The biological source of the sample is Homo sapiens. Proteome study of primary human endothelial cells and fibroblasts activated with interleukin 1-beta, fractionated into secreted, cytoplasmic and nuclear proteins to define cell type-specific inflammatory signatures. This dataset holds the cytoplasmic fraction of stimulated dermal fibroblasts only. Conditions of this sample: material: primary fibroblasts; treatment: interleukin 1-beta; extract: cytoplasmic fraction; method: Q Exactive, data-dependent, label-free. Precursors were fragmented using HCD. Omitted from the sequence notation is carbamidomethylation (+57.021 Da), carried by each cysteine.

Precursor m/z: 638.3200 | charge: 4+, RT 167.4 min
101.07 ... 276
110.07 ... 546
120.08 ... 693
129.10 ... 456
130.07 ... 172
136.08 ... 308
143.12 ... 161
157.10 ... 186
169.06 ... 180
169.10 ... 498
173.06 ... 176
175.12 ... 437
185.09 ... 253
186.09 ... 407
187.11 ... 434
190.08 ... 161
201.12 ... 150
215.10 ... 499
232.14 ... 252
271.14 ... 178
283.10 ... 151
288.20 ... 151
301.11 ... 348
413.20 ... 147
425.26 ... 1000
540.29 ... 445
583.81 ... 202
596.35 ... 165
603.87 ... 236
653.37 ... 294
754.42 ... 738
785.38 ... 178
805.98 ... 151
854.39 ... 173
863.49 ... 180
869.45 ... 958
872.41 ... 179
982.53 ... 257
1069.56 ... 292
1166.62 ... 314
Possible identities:
* VDGQIFCLHGGLSPSIDTLDHIR: fairly confident
Modified residues: only the fixed ones
Formula: C111H176N32O35S
Matched intensity: 71%
Observed mass: 2549.251 Da
Order taken from the database: V1-D2, G3-S13
Peaks accounted for: 101.07: immonium Q | 110.07: immonium H | 120.08: immonium F | 157.10: int(SP-CO) | 173.06: int(DG) | 175.12: y1 | 185.09: int(SP) | 186.09: int(GQ) | 187.11: a2 | 201.12: int(LS) | 215.10: b2 | 288.20: y2 | 301.11: int(DGQ) | 413.20: int(PSID) | 425.26: y3 | 540.29: y4 | 583.81: y10++ | 653.37: y5 | 754.42: y6 | 869.45: y7 | 982.53: y8 | 1069.56: y9 | 1166.62: y10